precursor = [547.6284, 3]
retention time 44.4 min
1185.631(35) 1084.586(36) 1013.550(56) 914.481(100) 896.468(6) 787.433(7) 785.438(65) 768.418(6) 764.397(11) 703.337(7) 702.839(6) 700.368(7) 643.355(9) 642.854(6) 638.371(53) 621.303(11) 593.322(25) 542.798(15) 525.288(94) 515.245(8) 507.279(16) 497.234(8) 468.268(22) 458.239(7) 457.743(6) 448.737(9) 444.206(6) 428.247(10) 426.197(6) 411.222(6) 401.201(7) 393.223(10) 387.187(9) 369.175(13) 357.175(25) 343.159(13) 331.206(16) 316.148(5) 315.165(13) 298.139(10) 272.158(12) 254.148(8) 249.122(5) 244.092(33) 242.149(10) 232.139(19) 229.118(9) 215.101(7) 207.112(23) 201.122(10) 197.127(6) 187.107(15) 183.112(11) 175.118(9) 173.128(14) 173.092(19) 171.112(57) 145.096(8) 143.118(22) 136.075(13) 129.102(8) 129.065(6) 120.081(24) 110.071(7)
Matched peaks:
- 110.071: Imm-H
- 120.081: Imm-F
- 129.065: internal GA
- 143.118: a2
- 145.096: internal TA-CO
- 171.112: b2
- 173.092: internal TA
- 229.118: internal VE
- 242.149: b3
- 331.206: y4
- 357.175: b4
- 393.223: y8++
- 448.737: y9-H2O++
- 457.743: y9++
- 468.268: y5
- 507.279: y10++
- 525.288: y6
- 542.798: y11++
- 593.322: y12++
- 638.371: y7
- 642.854: y13++
- 700.368: y14++
- 764.397: y16++
- 785.438: y8
- 896.468: y9-H2O
- 914.481: y9
- 1013.550: y10
- 1084.586: y11
- 1185.631: y12
Top candidate: LGADVTAVEFLGHVGGV
ID confidence: 90%
Chemical formula: C74H117N19O23
Precursor mass error: +3.9 ppm
Protein: Dihydrolipoyl dehydrogenase, mitochondrial (DLD, P09622)
Observed mass: 1639.863 Da

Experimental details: Taxonomy: Homo sapiens. Fragmentation: HCD.